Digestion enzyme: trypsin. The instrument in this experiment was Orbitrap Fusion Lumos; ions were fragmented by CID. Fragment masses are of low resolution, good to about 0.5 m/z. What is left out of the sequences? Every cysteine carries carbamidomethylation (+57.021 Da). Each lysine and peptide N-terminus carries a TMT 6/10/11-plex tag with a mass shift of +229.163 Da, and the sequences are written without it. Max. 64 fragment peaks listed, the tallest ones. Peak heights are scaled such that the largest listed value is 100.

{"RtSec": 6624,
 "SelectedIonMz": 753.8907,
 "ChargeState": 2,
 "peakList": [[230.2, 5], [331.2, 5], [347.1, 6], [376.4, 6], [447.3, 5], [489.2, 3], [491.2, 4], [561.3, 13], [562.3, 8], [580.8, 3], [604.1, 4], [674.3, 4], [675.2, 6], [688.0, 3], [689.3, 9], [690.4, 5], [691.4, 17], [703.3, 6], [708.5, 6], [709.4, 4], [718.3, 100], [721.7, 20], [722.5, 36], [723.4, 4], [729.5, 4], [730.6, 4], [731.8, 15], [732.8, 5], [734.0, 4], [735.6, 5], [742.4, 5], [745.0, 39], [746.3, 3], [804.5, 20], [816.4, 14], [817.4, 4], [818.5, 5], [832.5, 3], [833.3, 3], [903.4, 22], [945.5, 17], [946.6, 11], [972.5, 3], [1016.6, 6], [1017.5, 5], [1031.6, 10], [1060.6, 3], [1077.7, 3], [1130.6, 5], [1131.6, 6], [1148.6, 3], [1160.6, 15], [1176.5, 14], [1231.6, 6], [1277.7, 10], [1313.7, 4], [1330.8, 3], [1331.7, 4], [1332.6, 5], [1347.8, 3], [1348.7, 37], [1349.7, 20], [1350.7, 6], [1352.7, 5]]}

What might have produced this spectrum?
  TCAELVQEATR, 99%

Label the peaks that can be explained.
331.2 -> b1, 347.1 -> y3, 491.2 -> b2, 562.3 -> b3, 691.4 -> b4, 745.0 -> precursor-H2O 2+, 804.5 -> b5, 816.4 -> y7, 817.4 -> y7 isotope, 903.4 -> b6, 945.5 -> y8, 946.6 -> y8 isotope, 1016.6 -> y9, 1017.5 -> y9 isotope, 1031.6 -> b7, 1160.6 -> b8, 1176.5 -> y10, 1231.6 -> b9, 1332.6 -> b10

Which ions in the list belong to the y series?
y3, y7, y8, y9 and y10.

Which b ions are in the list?
b1, b2, b3, b4, b5, b6, b7, b8, b9 and b10.